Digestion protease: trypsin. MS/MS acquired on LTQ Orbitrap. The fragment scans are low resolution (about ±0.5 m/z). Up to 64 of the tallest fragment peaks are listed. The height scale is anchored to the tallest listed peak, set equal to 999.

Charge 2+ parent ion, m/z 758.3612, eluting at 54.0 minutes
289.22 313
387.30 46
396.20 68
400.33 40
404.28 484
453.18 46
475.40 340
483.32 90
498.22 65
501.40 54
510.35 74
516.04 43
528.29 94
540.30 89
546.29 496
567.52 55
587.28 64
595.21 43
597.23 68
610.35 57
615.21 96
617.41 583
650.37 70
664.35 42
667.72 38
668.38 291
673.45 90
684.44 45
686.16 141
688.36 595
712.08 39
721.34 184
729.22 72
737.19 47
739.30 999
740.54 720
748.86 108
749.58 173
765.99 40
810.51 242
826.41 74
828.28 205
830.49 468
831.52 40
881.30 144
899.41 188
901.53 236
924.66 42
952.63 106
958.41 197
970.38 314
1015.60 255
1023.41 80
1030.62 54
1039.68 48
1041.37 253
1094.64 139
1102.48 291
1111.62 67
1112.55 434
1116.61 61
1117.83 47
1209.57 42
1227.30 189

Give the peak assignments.
y3 +GGR 289.22, y4 +D 404.28, y5 +A 475.40, y6 +A 546.29, y7 +A 617.41, y8 +A 688.36, y10 +AA 830.49, y11 +A 901.53, y14 +SGA 1116.61, y17 2+ +GGD 673.45, b5 400.33, b8 +SGA 615.21, b9 +A 686.16, b11 +AA 828.28, b12 +A 899.41, b13 +A 970.38, b14 +A 1041.37, b15 +A 1112.55, y4-NH3 387.30, y6-H2O 528.29, b8-H2O 597.23, b9-H2O 668.38, b10-H2O 739.30, b11-H2O 810.51, b12-H2O 881.30, b13-H2O 952.63, b14-H2O 1023.41, b15-H2O 1094.64, b16-H2O 1209.57, a8 587.28, p-H2O 2+ 749.58, y10 M+1 831.52

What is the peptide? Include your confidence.
GLGGDSGAAAAAAAADGGR
Probability correct: 98%

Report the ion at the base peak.
The identity of the m/z 739.30 peak is b10-H2O: the first 10 residues (GLGGDSGAAA), charge 1+ after loss of water.